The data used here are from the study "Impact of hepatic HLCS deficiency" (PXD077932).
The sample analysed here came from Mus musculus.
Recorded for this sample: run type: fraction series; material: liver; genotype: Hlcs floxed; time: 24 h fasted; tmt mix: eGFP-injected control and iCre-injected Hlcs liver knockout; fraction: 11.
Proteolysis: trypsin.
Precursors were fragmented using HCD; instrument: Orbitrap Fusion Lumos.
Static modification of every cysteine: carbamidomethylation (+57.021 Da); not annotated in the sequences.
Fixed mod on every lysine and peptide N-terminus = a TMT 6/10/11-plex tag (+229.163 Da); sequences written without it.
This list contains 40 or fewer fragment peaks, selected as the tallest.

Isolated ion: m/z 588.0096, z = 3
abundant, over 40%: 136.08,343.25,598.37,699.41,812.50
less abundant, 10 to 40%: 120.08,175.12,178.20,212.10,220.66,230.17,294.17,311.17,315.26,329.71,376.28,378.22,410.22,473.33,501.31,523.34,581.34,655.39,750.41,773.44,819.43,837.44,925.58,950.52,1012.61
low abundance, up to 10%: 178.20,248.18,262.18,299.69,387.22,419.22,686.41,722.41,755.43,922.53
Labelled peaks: 343.25 b1, 812.50 y7, 598.37 y5, 699.41 y6, 136.08 imm Y, 925.58 y8, 230.17 whole tag, 837.44 b5, 819.43 b5-H2O, 175.12 y1, 750.41 b4, 212.10 internal PN, 523.34 b3-CH4SO, 315.26 a1, 311.17 internal PNV, 773.44 b5-CH4SO, 950.52 b6, 501.31 y4, 581.34 y5-NH3, 1012.61 y9, 299.69 y5(2+), 722.41 a4, 686.41 b4-CH4SO, 922.53 a6
Assignment: IPM(+15.99)YSIITPNVLR, probability 0.98
Modified residues: oxidation on M3 | Calculated monoisotopic mass: 1761.0062 Da | Mass error: +0.5 ppm | Cleavages seen: 8 of 12 | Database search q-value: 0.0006 | Protein match: Complement C3 (C3, P01027) | Protein positions: 25-37 | Taxon: Mus musculus | Observed mass: 1761.007 Da